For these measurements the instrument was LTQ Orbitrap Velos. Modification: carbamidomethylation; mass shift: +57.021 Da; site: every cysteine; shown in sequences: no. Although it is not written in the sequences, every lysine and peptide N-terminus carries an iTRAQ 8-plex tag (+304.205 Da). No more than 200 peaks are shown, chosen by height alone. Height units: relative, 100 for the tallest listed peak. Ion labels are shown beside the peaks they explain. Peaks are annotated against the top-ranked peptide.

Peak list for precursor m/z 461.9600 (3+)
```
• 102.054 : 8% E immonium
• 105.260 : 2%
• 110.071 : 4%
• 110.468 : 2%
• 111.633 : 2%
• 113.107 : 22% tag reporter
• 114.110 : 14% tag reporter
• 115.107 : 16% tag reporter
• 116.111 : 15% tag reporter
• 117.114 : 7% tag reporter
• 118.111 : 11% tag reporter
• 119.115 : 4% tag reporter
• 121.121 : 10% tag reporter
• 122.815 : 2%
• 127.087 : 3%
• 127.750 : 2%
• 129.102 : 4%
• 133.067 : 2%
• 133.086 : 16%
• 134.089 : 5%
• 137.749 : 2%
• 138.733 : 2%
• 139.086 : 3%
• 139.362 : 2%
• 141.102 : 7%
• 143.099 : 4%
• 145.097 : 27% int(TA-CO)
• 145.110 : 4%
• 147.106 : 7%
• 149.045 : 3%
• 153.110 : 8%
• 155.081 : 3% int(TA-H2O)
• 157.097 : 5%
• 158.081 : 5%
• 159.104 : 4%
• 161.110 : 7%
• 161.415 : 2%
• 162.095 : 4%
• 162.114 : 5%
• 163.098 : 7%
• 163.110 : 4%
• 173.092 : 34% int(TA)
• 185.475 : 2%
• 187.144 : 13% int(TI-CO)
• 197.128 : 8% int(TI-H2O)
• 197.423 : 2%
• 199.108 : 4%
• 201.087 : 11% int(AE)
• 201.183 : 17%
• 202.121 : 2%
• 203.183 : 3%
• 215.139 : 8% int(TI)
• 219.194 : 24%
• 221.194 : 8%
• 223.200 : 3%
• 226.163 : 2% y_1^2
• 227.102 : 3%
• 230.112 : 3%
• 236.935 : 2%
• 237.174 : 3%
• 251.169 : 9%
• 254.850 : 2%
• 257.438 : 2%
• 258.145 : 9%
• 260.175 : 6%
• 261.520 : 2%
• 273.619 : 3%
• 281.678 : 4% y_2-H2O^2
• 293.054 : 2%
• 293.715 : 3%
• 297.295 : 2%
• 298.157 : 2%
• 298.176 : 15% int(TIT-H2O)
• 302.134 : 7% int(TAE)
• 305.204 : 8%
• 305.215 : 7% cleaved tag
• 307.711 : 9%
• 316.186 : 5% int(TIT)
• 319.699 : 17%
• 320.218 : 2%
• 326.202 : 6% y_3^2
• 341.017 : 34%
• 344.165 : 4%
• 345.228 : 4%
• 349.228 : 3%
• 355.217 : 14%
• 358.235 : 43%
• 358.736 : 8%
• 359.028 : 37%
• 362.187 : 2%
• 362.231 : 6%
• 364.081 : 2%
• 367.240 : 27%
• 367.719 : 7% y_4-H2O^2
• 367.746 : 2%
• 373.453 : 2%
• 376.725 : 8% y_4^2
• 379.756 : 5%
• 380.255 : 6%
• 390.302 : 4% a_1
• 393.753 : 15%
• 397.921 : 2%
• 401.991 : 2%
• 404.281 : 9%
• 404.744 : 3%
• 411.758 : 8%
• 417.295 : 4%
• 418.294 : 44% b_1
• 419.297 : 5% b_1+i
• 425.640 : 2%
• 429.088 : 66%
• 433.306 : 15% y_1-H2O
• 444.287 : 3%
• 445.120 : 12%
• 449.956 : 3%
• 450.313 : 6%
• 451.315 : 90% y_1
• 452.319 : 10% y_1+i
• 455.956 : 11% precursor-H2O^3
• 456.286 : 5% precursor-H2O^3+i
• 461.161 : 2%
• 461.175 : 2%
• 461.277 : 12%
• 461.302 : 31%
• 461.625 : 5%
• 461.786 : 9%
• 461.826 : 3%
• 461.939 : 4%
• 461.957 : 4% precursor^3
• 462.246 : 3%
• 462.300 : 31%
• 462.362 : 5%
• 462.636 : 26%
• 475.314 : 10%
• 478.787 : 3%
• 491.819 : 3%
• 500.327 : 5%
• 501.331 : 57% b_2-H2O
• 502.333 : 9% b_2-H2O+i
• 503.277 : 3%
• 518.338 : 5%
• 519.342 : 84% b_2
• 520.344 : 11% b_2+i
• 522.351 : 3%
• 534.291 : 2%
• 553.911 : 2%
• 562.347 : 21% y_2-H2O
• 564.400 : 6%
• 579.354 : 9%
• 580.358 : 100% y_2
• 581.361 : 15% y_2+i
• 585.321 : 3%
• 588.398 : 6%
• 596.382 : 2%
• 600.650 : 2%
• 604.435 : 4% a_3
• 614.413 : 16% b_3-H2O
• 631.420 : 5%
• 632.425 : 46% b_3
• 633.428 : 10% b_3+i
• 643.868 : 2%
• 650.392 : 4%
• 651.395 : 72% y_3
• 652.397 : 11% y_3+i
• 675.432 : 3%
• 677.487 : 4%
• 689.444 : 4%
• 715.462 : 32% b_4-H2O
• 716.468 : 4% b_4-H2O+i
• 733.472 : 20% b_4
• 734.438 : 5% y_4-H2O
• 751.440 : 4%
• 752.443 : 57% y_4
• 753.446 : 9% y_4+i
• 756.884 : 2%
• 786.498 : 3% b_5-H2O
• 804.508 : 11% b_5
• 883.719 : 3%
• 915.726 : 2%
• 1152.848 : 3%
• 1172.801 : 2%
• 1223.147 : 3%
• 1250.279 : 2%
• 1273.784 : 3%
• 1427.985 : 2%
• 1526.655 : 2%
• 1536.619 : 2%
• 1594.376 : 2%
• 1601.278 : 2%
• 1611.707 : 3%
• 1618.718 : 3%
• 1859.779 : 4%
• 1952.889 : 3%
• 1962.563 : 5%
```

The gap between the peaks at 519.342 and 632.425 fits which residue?
For a gap of 113.083, the match is leucine or isoleucine (L/I), with residue mass 113.084.

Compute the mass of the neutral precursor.
The m/z less the proton mass (1.00728), all multiplied by 3, is 1382.858 Da.

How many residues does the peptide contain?
A total of 7 residues.

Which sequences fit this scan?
{"ITITAEK": 0.99}

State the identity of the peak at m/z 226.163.
For m/z 226.163, the assignment is y_1^2: the last residue (K), charge 2+.

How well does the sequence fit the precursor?
Compared with the calculated m/z (461.9604), the error amounts to -0.9 ppm.